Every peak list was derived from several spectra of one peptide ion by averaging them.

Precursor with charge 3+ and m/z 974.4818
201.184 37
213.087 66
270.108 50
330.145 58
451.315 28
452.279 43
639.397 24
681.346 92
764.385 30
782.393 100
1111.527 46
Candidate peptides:
- [iTRAQ8plex]-FGGDTPYSIMFGPDIC[Carbamidomethyl]GYSTK[iTRAQ8plex] | 0.90
Formula: C118[13C]14H197N29[15N]2O39S2
Monoisotopic mass: 2920.4237 Da
Identified fragments: 451.315 y1 | 639.397 y3 | 452.279 b1 | 681.346 b4 | 782.393 b5 | 764.385 b5-H2O | 1111.527 b8-H2O | 213.087 internal PD | 270.108 internal GPD

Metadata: The analysed material came from Arabidopsis thaliana. Fragmentation technique: HCD.